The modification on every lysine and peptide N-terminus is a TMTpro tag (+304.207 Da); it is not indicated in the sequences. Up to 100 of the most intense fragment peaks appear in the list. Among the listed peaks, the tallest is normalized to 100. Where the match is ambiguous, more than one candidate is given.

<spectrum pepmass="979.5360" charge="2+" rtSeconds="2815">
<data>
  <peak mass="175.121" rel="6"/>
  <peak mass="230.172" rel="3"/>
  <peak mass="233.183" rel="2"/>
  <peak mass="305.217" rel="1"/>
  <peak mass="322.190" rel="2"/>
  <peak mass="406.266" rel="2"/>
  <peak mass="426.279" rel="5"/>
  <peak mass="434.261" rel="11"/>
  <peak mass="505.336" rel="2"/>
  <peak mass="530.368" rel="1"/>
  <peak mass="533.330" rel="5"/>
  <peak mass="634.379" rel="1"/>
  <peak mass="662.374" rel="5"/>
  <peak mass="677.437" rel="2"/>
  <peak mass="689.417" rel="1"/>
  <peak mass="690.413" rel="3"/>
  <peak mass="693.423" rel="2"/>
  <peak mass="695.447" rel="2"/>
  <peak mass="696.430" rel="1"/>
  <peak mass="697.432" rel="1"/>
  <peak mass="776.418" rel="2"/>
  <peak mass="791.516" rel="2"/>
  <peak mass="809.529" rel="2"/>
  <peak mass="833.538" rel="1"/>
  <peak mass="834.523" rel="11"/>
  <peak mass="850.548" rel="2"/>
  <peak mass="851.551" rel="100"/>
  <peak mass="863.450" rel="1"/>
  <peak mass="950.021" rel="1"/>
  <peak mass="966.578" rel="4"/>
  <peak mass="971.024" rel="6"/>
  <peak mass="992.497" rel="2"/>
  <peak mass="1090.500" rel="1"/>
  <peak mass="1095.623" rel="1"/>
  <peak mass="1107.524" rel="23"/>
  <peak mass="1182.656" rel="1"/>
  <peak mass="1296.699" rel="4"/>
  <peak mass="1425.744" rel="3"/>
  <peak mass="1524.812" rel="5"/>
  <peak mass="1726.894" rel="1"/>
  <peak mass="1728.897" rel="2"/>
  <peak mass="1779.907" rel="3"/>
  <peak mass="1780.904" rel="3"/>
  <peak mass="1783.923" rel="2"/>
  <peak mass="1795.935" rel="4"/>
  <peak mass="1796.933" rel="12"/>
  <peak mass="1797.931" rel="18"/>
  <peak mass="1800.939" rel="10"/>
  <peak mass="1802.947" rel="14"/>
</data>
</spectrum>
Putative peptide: EVENSEDPKFR
Match probability: 99%
Next best: none in contention
Formula: C73[13C]14H138N18[15N]4O28 | Share of listed intensity explained: 68% | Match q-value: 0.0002 | Protein's organism: Mus musculus | Precursor neutral mass: 1957.057 Da | Order taken from the database: P8-K9
Matched peaks: 175.121 y1; 305.217 cleaved tag; 322.190 y2; 406.266 a1; 434.261 b1; 505.336 a2; 530.368 internal PK; 533.330 b2; 634.379 a3; 662.374 b3; 677.437 internal PKF; 776.418 b4; 833.538 y4-H2O; 834.523 y4-NH3; 851.551 y4; 863.450 b5; 966.578 y5; 971.024 p-NH3++; 992.497 b6; 1090.500 b7-NH3; 1095.623 y6; 1107.524 b7; 1182.656 y7; 1296.699 y8; 1425.744 y9; 1524.812 y10

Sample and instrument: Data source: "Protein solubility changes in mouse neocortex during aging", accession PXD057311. Source species: Mus musculus. Sample details: run type: fraction series; material: neocortex; fraction: basic pH fraction 42. The digesting enzyme was trypsin. MS/MS on Orbitrap Exploris 480, fragmentation by HCD.